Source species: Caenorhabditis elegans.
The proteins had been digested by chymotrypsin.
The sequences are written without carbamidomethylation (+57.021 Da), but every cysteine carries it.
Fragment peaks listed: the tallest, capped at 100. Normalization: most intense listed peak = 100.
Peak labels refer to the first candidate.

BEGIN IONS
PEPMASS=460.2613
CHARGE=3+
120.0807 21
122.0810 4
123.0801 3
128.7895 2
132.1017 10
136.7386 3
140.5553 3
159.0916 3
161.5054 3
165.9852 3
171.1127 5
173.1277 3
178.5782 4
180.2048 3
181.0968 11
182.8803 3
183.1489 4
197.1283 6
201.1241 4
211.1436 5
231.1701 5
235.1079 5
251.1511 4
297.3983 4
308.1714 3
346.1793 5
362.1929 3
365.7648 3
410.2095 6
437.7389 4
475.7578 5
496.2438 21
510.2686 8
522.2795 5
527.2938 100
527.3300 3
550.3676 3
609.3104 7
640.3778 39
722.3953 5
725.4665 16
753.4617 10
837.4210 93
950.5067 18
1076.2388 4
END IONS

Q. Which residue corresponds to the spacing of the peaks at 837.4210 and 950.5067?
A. Between the peaks lies a gap of 113.0857, matching leucine or isoleucine (L/I), for which the residue mass is 113.0841.

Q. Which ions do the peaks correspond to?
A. 132.1017 = y1; 231.1701 = y2; 410.2095 = b7-H2O++; 475.7578 = b8++; 522.2795 = b4; 609.3104 = b5; 722.3953 = b6; 837.4210 = b7; 950.5067 = b8

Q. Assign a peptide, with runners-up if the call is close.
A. DRHISIDLPTVL (confident)

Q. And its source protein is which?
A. AAA+ ATPase domain-containing protein (ppgn-1, G5EDB6), residues 453 to 464; it is shared, with other genes numbering 1.